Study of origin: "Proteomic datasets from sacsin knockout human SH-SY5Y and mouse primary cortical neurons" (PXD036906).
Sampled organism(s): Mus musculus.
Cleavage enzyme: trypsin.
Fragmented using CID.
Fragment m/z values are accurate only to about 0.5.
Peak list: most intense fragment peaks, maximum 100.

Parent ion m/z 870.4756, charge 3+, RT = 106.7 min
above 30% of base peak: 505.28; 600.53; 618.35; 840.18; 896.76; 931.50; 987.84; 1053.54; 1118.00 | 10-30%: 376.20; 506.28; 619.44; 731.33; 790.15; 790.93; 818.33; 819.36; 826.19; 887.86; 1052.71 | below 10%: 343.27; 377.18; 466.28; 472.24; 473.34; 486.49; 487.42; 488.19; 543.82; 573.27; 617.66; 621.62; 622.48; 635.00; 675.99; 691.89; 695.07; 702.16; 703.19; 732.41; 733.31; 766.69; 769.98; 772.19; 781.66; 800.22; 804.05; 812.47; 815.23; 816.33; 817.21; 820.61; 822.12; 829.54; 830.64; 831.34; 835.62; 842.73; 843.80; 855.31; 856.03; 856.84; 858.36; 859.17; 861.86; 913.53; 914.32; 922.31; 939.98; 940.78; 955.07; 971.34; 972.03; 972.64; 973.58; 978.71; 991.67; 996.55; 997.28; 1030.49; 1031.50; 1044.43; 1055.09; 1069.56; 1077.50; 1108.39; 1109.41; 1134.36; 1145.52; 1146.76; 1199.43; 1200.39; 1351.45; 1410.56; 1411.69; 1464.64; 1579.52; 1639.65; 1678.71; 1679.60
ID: (+229.16)-IETELRDIC(+47.98)NDVLSLLEK(+229.16)
Reliability: probable
Modified residues: a TMT 6/10/11-plex tag on the N-terminus, trioxidation on C9 and a TMT 6/10/11-plex tag on K18
Formula: C106[13C]8H195N25[15N]2O39S
Calculated mass: 2608.4035 Da
Precursor error: +0.6 ppm
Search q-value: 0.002
Protein match: 14-3-3 protein zeta/delta (Ywhaz, P63101)
Residues: 86-103
Organism: Mus musculus
Precursor neutral mass: 2608.405 Da
Residues the ladder does not order: T3-R6
Identified fragments: 343.27 b1, 376.20 y1, 377.18 y1+i, 472.24 b2, 473.34 b2+i, 486.49 b6(2+), 505.28 y2, 506.28 y2+i, 543.82 b7(2+), 600.53 b8(2+), 618.35 y3, 619.44 y3+i, 675.99 b9(2+), 731.33 y4, 733.31 b10(2+), 790.15 b11(2+), 818.33 y5, 819.36 y5+i, 840.18 b12(2+), 887.86 b13-NH3(2+) or b13-H2O(2+), 896.76 b13(2+), 913.53 y6-H2O, 931.50 y6, 939.98 b14(2+), 987.84 b15-H2O(2+) or b15-NH3(2+), 996.55 b15(2+), 1030.49 y7, 1031.50 y7+i, 1053.54 b16(2+), 1118.00 b17(2+), 1145.52 y8, 1410.56 y10, 1411.69 y10+i, 1464.64 b10, 1678.71 b12, 1679.60 b12+i